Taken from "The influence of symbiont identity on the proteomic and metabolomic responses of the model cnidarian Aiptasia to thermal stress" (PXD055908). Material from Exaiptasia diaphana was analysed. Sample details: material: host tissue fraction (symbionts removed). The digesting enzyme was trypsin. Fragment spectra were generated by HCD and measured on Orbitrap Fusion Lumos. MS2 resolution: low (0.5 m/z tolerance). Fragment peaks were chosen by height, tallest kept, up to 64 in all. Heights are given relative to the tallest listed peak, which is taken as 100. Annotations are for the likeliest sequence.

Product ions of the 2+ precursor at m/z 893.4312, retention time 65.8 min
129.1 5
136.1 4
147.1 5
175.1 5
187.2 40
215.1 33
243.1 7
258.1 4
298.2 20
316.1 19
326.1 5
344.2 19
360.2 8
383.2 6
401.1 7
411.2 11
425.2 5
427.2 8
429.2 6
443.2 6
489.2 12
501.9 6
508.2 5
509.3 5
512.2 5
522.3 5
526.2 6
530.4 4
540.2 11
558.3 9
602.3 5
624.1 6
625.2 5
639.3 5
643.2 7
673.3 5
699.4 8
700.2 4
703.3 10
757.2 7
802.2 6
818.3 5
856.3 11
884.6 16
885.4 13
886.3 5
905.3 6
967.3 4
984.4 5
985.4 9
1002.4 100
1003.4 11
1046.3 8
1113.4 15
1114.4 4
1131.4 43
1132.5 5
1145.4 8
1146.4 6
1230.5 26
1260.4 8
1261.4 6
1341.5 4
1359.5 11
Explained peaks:
ion	m/z
y1	175.1
y5	673.3
y6	802.2
y8	1046.3
y9	1145.4
y10	1260.4
y11++	699.4
b4	526.2
b8	984.4
b9	1113.4
b2-H2O	258.1
b4-H2O	508.2
b5-NH3	624.1
b8-NH3	967.3
p-H2O++	884.6
b9 iso1	1114.4
y9 iso1	1146.4
y10 iso1	1261.4
Shortlist:
- QFLHDVEDEQAWIR: 90%
Error: -0.2 ppm; Intensity explained: 18%; Cleavages seen: 7 of 13; Protein: Spectrin alpha chain (A0A913XIN2); Order taken from the database: Q1-L3, E7-D8, Q10-I13